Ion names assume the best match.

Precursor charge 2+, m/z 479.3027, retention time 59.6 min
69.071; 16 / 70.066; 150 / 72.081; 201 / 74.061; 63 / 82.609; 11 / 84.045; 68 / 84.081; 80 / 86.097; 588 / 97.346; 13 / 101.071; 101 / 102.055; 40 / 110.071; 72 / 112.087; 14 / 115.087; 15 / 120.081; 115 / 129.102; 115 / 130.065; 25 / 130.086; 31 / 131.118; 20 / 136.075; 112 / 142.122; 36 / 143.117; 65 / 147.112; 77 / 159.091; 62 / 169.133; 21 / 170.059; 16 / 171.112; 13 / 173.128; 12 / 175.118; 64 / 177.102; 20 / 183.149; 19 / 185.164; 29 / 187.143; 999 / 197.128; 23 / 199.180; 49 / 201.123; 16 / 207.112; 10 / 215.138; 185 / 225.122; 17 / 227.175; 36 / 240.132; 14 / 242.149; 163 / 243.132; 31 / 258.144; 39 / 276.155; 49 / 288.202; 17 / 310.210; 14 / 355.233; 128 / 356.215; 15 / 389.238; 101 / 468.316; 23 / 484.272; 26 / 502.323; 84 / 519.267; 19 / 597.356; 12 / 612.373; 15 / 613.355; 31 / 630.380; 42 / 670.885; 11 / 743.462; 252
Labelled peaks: y1 at 147.112 | y2 at 276.155 | y3 at 389.238 | y4 at 502.323 | y5 at 630.380 | y6 at 743.462 | b2 at 215.138 | y1-H2O at 129.102 | y1-NH3 at 130.086 | y2-H2O at 258.144 | y5-H2O at 612.373 | y5-NH3 at 613.355 | b2-H2O at 197.128 | b3-H2O at 310.210 | a1 at 74.061 | a2 at 187.143 | internal-IL-CO at 199.180 | internal-LE-H2O at 225.122 | internal-IL at 227.175 | internal-LQ at 242.149 | internal-LE at 243.132 | internal-ILQ at 355.233 | internal-ILE at 356.215 | internal-ILQI at 468.316 | internal-QILE at 484.272 | immonium E-H2O at 84.045 | immonium K-NH3 at 84.081 | immonium L/I at 86.097 | immonium Q at 101.071 | immonium E at 102.055
Matches:
* TILQILEK [near certain, 99%]
PTMs: none; Monoisotopic mass: 956.5906 Da; Precursor error: +0.2 ppm; Share of listed intensity explained: 74%; Bond coverage: 6 of 7; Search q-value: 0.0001; Measured neutral mass: 956.591 Da

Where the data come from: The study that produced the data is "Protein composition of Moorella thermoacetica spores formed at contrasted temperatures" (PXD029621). Sample source (organism): Moorella thermoacetica ATCC 39073. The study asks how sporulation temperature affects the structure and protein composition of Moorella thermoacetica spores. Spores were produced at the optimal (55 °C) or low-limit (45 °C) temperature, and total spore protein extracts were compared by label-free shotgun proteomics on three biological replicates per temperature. Sample conditions: strain: ATCC 39073; material: spores; treatment: sporulation at 55 °C; medium: meat liver agar; extract: total spore protein extract. The digestion used trypsin. Fragmentation was carried out by HCD, with Exactive Plus as the instrument.